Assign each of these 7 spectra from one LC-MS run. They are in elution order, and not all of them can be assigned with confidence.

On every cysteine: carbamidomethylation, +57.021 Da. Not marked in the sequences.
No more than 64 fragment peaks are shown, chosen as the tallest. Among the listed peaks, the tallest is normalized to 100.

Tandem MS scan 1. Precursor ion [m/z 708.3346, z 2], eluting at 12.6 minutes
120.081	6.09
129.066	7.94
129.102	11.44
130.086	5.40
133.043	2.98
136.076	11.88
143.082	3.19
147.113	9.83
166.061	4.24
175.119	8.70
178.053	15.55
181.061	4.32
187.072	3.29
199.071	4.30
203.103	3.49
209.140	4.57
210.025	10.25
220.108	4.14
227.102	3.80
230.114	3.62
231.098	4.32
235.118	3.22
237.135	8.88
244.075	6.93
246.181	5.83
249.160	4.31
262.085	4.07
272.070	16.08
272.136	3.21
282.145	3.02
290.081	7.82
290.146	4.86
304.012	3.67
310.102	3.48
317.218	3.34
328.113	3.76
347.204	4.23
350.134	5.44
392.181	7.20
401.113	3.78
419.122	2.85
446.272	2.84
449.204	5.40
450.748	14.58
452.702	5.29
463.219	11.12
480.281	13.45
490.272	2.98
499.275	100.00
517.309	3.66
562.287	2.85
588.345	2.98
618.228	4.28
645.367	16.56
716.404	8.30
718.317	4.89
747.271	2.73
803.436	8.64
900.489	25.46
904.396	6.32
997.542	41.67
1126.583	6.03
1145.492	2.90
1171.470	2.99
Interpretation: ECEPPSAGAAVTAR [99%]
Modifications: only the fixed ones
Theoretical neutral mass: 1414.6511 Da
Explained intensity: 56%
Neutral mass: 1414.655 Da
Order not shown by the fragments: E1-C2, T12-A13
Annotation:
120.081	6.09 [?]
129.066	7.94 [AG internal]
129.102	11.44 [?]
130.086	5.40 [?]
133.043	2.98 [imm C(cam)]
136.076	11.88 [?]
143.082	3.19 [AA internal]
147.113	9.83 [?]
166.061	4.24 [?]
175.119	8.70 [y1]
178.053	15.55 [?]
181.061	4.32 [?]
187.072	3.29 [?]
199.071	4.30 [?]
203.103	3.49 [?]
209.140	4.57 [?]
210.025	10.25 [?]
220.108	4.14 [?]
227.102	3.80 [EP internal]
230.114	3.62 [?]
231.098	4.32 [?]
235.118	3.22 [?]
237.135	8.88 [?]
244.075	6.93 [?]
246.181	5.83 [?]
249.160	4.31 [?]
262.085	4.07 [a2]
272.070	16.08 [b2-H2O]
272.136	3.21 [?]
282.145	3.02 [PPS internal]
290.081	7.82 [b2]
290.146	4.86 [?]
304.012	3.67 [?]
310.102	3.48 [?]
317.218	3.34 [?]
328.113	3.76 [?]
347.204	4.23 [y3]
350.134	5.44 [?]
392.181	7.20 [?]
401.113	3.78 [b3-H2O]
419.122	2.85 [b3]
446.272	2.84 [y4]
449.204	5.40 [?]
450.748	14.58 [y10²⁺]
452.702	5.29 [?]
463.219	11.12 [?]
480.281	13.45 [?]
490.272	2.98 [y11-H2O²⁺]
499.275	100.00 [y11²⁺]
517.309	3.66 [y5]
562.287	2.85 [?]
588.345	2.98 [y6]
618.228	4.28 [?]
645.367	16.56 [y7]
716.404	8.30 [y8]
718.317	4.89 [?]
747.271	2.73 [?]
803.436	8.64 [y9]
900.489	25.46 [y10]
904.396	6.32 [?]
997.542	41.67 [y11]
1126.583	6.03 [y12]
1145.492	2.90 [?]
1171.470	2.99 [?]

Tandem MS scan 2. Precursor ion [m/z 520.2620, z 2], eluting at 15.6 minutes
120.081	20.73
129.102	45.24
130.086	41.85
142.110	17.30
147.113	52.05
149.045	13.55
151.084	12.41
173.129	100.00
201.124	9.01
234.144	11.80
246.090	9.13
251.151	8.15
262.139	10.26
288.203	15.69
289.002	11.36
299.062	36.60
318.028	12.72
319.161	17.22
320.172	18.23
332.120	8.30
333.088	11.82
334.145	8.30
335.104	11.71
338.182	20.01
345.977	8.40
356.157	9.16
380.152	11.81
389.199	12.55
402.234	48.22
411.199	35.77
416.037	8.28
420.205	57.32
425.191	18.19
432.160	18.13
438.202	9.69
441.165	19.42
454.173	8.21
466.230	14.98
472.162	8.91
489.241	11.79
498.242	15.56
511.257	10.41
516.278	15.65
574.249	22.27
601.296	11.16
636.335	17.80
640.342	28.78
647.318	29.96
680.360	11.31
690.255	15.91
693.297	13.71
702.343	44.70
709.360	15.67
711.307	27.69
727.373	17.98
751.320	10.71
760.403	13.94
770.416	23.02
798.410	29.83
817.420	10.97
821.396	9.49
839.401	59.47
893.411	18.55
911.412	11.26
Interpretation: unassigned
Neutral mass: 1038.509 Da

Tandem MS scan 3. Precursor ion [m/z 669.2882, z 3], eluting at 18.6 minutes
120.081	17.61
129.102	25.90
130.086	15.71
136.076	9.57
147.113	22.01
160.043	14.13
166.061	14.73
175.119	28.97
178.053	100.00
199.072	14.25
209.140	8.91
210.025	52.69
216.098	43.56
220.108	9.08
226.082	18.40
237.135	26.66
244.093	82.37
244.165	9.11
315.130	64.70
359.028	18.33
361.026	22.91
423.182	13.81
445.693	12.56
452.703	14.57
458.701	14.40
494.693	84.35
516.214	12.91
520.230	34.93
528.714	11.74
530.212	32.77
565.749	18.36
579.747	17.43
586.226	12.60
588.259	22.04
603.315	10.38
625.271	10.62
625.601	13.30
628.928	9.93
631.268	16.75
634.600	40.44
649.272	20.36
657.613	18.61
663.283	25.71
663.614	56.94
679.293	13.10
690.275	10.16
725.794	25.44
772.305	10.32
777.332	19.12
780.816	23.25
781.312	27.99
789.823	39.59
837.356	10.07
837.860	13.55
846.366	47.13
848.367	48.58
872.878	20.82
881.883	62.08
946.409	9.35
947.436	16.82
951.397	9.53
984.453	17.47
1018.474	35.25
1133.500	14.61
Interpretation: NEAIQAAHDAVAQEGQCR, carrying a calcium ion in place of two protons (+37.947 Da) at an undetermined site [90%]
Neutral mass: 2004.843 Da
Annotation:
120.081	17.61 [?]
129.102	25.90 [?]
130.086	15.71 [?]
136.076	9.57 [?]
147.113	22.01 [?]
160.043	14.13 [?]
166.061	14.73 [?]
175.119	28.97 [y1]
178.053	100.00 [?]
199.072	14.25 [?]
209.140	8.91 [?]
210.025	52.69 [?]
216.098	43.56 [a2]
220.108	9.08 [?]
226.082	18.40 [b2-H2O]
237.135	26.66 [?]
244.093	82.37 [b2]
244.165	9.11 [?]
315.130	64.70 [b3]
359.028	18.33 [?]
361.026	22.91 [?]
423.182	13.81 [?]
445.693	12.56 [?]
452.703	14.57 [?]
458.701	14.40 [?]
494.693	84.35 [b9²⁺]
516.214	12.91 [?]
520.230	34.93 [y4]
528.714	11.74 [?]
530.212	32.77 [b10²⁺]
565.749	18.36 [?]
579.747	17.43 [b11²⁺]
586.226	12.60 [y10²⁺]
588.259	22.04 [y16³⁺]
603.315	10.38 [?]
625.271	10.62 [?]
625.601	13.30 [?]
628.928	9.93 [?]
631.268	16.75 [y5-H2O]
634.600	40.44 [?]
649.272	20.36 [y5]
657.613	18.61 [?]
663.283	25.71 [precursor-H2O³⁺]
663.614	56.94 [precursor-NH3³⁺]
679.293	13.10 [b13²⁺]
690.275	10.16 [y12²⁺]
725.794	25.44 [y13²⁺]
772.305	10.32 [?]
777.332	19.12 [y6]
780.816	23.25 [y14-H2O²⁺]
781.312	27.99 [y14-NH3²⁺]
789.823	39.59 [y14²⁺]
837.356	10.07 [y15-H2O²⁺]
837.860	13.55 [y15-H2O²⁺ 13C]
846.366	47.13 [y15²⁺]
848.367	48.58 [y7]
872.878	20.82 [y16-H2O²⁺]
881.883	62.08 [y16²⁺]
946.409	9.35 [y17²⁺]
947.436	16.82 [y8]
951.397	9.53 [?]
984.453	17.47 [?]
1018.474	35.25 [y9]
1133.500	14.61 [?]

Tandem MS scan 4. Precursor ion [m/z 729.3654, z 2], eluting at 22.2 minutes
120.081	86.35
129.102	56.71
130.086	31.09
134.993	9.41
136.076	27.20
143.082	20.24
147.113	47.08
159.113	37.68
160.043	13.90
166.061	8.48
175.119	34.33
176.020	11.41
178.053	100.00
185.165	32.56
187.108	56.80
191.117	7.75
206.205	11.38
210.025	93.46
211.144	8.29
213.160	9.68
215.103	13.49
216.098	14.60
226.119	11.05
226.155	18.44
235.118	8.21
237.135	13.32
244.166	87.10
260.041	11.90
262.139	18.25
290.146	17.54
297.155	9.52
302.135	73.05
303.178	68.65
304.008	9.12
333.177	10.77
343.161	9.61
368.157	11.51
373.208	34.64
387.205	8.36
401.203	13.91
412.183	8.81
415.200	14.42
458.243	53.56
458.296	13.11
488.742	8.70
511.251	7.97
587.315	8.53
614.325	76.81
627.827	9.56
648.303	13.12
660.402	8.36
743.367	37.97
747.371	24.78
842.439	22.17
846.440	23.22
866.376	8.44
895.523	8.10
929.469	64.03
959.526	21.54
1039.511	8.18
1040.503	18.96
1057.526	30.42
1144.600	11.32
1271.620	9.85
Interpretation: SVDVQSVEPVDQR [99%]
Modifications: none
Theoretical neutral mass: 1456.7158 Da
Explained intensity: 36%
Neutral mass: 1456.716 Da
Order not shown by the fragments: S1-V2, P9-D11
Annotation:
120.081	86.35 [?]
129.102	56.71 [?]
130.086	31.09 [?]
134.993	9.41 [?]
136.076	27.20 [?]
143.082	20.24 [?]
147.113	47.08 [?]
159.113	37.68 [a2]
160.043	13.90 [?]
166.061	8.48 [?]
175.119	34.33 [y1]
176.020	11.41 [?]
178.053	100.00 [?]
185.165	32.56 [?]
187.108	56.80 [b2]
191.117	7.75 [?]
206.205	11.38 [?]
210.025	93.46 [?]
211.144	8.29 [?]
213.160	9.68 [?]
215.103	13.49 [?]
216.098	14.60 [?]
226.119	11.05 [?]
226.155	18.44 [?]
235.118	8.21 [?]
237.135	13.32 [?]
244.166	87.10 [?]
260.041	11.90 [?]
262.139	18.25 [?]
290.146	17.54 [?]
297.155	9.52 [?]
302.135	73.05 [b3]
303.178	68.65 [y2]
304.008	9.12 [?]
333.177	10.77 [?]
343.161	9.61 [DVQ internal]
368.157	11.51 [?]
373.208	34.64 [a4]
387.205	8.36 [?]
401.203	13.91 [b4]
412.183	8.81 [?]
415.200	14.42 [?]
458.243	53.56 [?]
458.296	13.11 [?]
488.742	8.70 [?]
511.251	7.97 [b5-H2O]
587.315	8.53 [?]
614.325	76.81 [y5]
627.827	9.56 [?]
648.303	13.12 [?]
660.402	8.36 [?]
743.367	37.97 [y6]
747.371	24.78 [?]
842.439	22.17 [y7]
846.440	23.22 [?]
866.376	8.44 [?]
895.523	8.10 [?]
929.469	64.03 [y8]
959.526	21.54 [?]
1039.511	8.18 [y9-H2O]
1040.503	18.96 [y9-NH3]
1057.526	30.42 [y9]
1144.600	11.32 [?]
1271.620	9.85 [y11]

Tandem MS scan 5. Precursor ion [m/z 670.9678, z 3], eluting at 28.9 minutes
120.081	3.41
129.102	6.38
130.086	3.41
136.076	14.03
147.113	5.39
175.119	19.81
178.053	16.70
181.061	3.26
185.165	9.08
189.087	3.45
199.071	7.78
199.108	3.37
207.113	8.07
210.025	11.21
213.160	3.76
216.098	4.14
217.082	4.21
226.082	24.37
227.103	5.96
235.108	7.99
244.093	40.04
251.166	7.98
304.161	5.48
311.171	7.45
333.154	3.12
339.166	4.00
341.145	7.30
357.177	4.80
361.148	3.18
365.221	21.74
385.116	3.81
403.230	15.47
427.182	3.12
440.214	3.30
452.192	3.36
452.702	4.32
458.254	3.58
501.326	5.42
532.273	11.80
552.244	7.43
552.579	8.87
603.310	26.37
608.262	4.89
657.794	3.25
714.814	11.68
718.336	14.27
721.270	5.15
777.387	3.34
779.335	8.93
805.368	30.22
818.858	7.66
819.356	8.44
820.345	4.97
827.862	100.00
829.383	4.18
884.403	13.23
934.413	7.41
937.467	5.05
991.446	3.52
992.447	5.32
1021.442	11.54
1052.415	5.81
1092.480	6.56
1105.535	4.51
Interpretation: none found
Neutral mass: 2009.882 Da

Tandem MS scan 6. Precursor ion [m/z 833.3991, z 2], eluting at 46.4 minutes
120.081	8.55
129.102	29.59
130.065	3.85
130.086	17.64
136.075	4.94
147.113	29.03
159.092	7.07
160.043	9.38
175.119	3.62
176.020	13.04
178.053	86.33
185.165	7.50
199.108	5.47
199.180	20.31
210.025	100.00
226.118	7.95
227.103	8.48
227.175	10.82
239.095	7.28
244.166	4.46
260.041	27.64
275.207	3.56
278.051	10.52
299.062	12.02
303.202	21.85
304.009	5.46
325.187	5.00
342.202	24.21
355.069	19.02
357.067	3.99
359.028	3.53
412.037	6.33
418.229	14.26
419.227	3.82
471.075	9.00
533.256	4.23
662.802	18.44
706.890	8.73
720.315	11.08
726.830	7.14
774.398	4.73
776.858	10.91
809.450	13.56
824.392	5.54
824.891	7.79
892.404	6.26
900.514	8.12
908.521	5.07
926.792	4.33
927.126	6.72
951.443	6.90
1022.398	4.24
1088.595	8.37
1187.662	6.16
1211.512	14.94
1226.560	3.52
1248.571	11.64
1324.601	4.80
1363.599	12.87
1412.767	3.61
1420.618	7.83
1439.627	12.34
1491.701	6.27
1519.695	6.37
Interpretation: ILDLGENDLQDDGVK plus a sodium ion in place of a proton (+21.982 Da), site not determined [90%]
Neutral mass: 1664.784 Da
Annotation:
120.081	8.55 [?]
129.102	29.59 [y1-H2O]
130.065	3.85 [?]
130.086	17.64 [y1-NH3]
136.075	4.94 [?]
147.113	29.03 [y1]
159.092	7.07 [?]
160.043	9.38 [?]
175.119	3.62 [?]
176.020	13.04 [?]
178.053	86.33 [?]
185.165	7.50 [?]
199.108	5.47 [?]
199.180	20.31 [a2]
210.025	100.00 [?]
226.118	7.95 [?]
227.103	8.48 [?]
227.175	10.82 [b2]
239.095	7.28 [?]
244.166	4.46 [?]
260.041	27.64 [?]
275.207	3.56 [?]
278.051	10.52 [?]
299.062	12.02 [?]
303.202	21.85 [y3]
304.009	5.46 [?]
325.187	5.00 [?]
342.202	24.21 [b3]
355.069	19.02 [?]
357.067	3.99 [?]
359.028	3.53 [?]
412.037	6.33 [?]
418.229	14.26 [y4]
419.227	3.82 [?]
471.075	9.00 [?]
533.256	4.23 [y5]
662.802	18.44 [y12²⁺]
706.890	8.73 [?]
720.315	11.08 [y13²⁺]
726.830	7.14 [?]
774.398	4.73 [y7]
776.858	10.91 [y14²⁺]
809.450	13.56 [?]
824.392	5.54 [precursor-H2O²⁺]
824.891	7.79 [precursor-NH3²⁺]
892.404	6.26 [b8]
900.514	8.12 [?]
908.521	5.07 [?]
926.792	4.33 [?]
927.126	6.72 [?]
951.443	6.90 [?]
1022.398	4.24 [?]
1088.595	8.37 [?]
1187.662	6.16 [?]
1211.512	14.94 [y11]
1226.560	3.52 [?]
1248.571	11.64 [b11]
1324.601	4.80 [y12]
1363.599	12.87 [b12]
1412.767	3.61 [?]
1420.618	7.83 [b13]
1439.627	12.34 [y13]
1491.701	6.27 [a14]
1519.695	6.37 [b14]

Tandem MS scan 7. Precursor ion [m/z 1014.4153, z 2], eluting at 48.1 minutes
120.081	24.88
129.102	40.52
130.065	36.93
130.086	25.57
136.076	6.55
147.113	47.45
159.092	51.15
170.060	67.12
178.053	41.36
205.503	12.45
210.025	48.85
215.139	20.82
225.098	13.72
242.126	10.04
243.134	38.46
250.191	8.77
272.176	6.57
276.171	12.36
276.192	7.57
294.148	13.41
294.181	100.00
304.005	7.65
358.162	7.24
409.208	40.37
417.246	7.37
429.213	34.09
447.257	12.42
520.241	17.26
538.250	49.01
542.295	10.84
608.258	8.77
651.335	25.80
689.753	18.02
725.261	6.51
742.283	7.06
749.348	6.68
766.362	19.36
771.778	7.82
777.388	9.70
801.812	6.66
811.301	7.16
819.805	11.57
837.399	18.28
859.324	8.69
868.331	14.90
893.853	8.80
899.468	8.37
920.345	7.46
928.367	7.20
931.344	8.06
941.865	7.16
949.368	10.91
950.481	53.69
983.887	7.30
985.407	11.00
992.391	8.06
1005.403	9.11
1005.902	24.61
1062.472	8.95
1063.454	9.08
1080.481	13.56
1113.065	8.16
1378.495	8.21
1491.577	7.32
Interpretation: IEWLESHQDADIEDFK + an iron(III) ion in place of three protons (+52.911 Da) (site open) [90%]
Neutral mass: 2026.816 Da
Annotation:
120.081	24.88 [imm F]
129.102	40.52 [y1-H2O]
130.065	36.93 [?]
130.086	25.57 [y1-NH3]
136.076	6.55 [?]
147.113	47.45 [y1]
159.092	51.15 [imm W]
170.060	67.12 [?]
178.053	41.36 [?]
205.503	12.45 [?]
210.025	48.85 [?]
215.139	20.82 [a2]
225.098	13.72 [SH internal]
242.126	10.04 [?]
243.134	38.46 [b2]
250.191	8.77 [?]
272.176	6.57 [?]
276.171	12.36 [y2-H2O]
276.192	7.57 [?]
294.148	13.41 [?]
294.181	100.00 [y2]
304.005	7.65 [?]
358.162	7.24 [DIE internal]
409.208	40.37 [y3]
417.246	7.37 [?]
429.213	34.09 [b3]
447.257	12.42 [?]
520.241	17.26 [y4-H2O]
538.250	49.01 [y4]
542.295	10.84 [b4]
608.258	8.77 [?]
651.335	25.80 [y5]
689.753	18.02 [?]
725.261	6.51 [?]
742.283	7.06 [?]
749.348	6.68 [?]
766.362	19.36 [y6]
771.778	7.82 [?]
777.388	9.70 [?]
801.812	6.66 [?]
811.301	7.16 [?]
819.805	11.57 [?]
837.399	18.28 [y7]
859.324	8.69 [?]
868.331	14.90 [?]
893.853	8.80 [?]
899.468	8.37 [?]
920.345	7.46 [?]
928.367	7.20 [?]
931.344	8.06 [?]
941.865	7.16 [?]
949.368	10.91 [?]
950.481	53.69 [?]
983.887	7.30 [?]
985.407	11.00 [?]
992.391	8.06 [?]
1005.403	9.11 [precursor-H2O²⁺]
1005.902	24.61 [precursor-NH3²⁺]
1062.472	8.95 [y9-H2O]
1063.454	9.08 [y9-NH3]
1080.481	13.56 [y9]
1113.065	8.16 [?]
1378.495	8.21 [?]
1491.577	7.32 [?]

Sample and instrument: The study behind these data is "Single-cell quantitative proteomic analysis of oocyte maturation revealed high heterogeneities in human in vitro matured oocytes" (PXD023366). Derived from Homo sapiens. Sample details: material: oocyte (single cell); time: metaphase II; treatment: in vitro maturation. Digestion: trypsin. The mass spectrometer used was Q Exactive HF, with HCD as the fragmentation method.